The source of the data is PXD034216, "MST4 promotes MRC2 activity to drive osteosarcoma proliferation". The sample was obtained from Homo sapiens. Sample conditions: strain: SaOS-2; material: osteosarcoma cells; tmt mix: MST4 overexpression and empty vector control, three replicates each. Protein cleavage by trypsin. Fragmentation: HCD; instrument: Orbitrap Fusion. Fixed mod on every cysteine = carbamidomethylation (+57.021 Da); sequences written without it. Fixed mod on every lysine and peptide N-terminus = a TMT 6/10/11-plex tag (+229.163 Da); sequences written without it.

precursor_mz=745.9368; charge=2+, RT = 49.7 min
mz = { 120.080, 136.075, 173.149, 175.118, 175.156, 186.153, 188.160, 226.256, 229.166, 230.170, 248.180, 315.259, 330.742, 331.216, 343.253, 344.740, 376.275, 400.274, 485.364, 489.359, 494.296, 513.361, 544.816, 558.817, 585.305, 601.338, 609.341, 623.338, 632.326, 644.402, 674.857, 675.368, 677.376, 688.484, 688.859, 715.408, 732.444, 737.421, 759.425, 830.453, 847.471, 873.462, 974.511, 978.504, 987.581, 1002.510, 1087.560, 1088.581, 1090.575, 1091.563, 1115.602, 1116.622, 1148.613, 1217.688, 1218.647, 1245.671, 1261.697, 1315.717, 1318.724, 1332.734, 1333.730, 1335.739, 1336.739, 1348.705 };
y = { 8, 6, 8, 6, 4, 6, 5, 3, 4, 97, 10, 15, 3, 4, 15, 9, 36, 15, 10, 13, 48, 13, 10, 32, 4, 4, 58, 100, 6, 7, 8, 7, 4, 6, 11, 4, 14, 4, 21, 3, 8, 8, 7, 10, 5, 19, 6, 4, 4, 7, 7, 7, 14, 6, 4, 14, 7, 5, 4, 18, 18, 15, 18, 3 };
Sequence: LGLMDNEIK
Match probability: 0.99
Modifications: only the fixed ones
Elemental formula: C60[13C]8H117N13[15N]2O19S
Intensity explained: 40%
Species: Homo sapiens
Order taken from the database: none
Identified fragments:
intact tag	230.170
y1	376.275
b5	759.425
b7	1002.510
b2	400.274
a1	315.259
b1	343.253
y4	732.444
y8	1148.613
b3	513.361
y2	489.359
a3	485.364
y6	978.504
y5	847.471
b6	873.462
a7	974.511
b8	1115.602
b4	644.402
prec-NH3^2	737.421
y4-NH3	715.408
y5-NH3	830.453